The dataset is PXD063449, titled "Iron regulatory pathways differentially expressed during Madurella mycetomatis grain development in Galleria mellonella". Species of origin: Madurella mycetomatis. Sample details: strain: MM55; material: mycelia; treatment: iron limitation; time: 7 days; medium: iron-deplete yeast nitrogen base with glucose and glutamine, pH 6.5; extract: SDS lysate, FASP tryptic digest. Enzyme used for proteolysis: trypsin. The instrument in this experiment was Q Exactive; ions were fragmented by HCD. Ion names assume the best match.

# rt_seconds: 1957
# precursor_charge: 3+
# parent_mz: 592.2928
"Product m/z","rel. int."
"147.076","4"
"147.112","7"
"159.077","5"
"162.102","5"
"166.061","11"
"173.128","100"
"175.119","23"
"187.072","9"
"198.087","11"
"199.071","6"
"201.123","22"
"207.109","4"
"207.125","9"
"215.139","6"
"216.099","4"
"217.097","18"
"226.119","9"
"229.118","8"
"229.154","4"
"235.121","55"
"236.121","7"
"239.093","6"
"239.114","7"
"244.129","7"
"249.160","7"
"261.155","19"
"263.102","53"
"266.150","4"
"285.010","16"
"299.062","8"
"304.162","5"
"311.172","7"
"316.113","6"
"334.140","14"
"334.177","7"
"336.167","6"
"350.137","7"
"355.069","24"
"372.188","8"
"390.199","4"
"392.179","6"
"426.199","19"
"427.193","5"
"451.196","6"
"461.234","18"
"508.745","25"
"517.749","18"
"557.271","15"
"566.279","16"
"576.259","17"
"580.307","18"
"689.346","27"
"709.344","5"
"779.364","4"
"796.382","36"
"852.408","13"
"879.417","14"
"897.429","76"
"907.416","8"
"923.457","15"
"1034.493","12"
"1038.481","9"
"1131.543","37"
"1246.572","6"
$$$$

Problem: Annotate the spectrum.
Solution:
175.119: y1 +R
304.162: y2 +E
580.307: y4 +YI
709.344: y5 +E
796.382: y6 +S
897.429: y7 +T
1034.493: y8 +H
517.749: y8(2+)
1131.543: y9 +P
566.279: y9(2+)
1246.572: y10 +D
201.123: b2 +SL
779.364: y6-17
879.417: y7-18
508.745: y8-18(2+)
557.271: y9-18(2+)
311.172: b3-18
173.128: a2
198.087: QS-18 internal
207.125: PH-28 internal
216.099: QS internal
229.118: ID internal
235.121: PH internal
239.114: HT internal
336.167: PHT internal
451.196: DPHT internal

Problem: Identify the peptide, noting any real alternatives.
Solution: SLQSIDPHTSEYIER
Chance of being right: 99%
Another precursor seems to contribute: FDAYLDAENK, charge 2, m/z 593.27; its peaks: y1 147.112, y2 261.155, b2 263.102, b3 334.140, y3 390.199, y4 461.234, y5 576.259, y6 689.346, y7 852.408, y9 1038.481